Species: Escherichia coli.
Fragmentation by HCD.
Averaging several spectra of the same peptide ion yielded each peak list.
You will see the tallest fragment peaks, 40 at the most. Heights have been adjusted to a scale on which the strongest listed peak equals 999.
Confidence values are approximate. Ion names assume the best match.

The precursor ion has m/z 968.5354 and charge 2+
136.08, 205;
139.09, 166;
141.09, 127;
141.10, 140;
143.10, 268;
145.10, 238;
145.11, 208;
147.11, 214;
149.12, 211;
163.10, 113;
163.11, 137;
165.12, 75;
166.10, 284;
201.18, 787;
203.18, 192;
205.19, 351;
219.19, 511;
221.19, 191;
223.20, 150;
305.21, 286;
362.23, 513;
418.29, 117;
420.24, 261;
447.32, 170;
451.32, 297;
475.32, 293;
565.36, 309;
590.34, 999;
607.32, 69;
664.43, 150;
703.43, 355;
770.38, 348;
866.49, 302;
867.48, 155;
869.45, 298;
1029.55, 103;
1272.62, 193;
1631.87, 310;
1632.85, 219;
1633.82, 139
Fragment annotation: {"y1 +K(itraq8)": 451.32, "y3 +GG": 565.36, "y4 +V": 664.43, "b1 +(itraq8)-G": 362.23, "b2 +I": 475.32, "b3 +D": 590.34, "b4 +I": 703.43, "b5 +Y": 866.49, "b6 +Y": 1029.55, "b8 +EN": 1272.62, "a2": 447.32, "Imm-Y": 136.08, "cleaved tag": 305.21, "b5 isotope": 867.48}
Putative peptide: (itraq8)-GIDIYYENVGGK(itraq8)
P(correct): 0.99
Alternative assignments: none found
Mods: an iTRAQ 8-plex tag on the N-terminus and an iTRAQ 8-plex tag on K12 | Monoisotopic mass: 1935.0563 Da | Explained intensity: 41% | Bonds covered: 9 of 11 | Protein: NADPH-dependent curcumin reductase (curA, P76113) | Order not fixed by the main ion series: E7-N8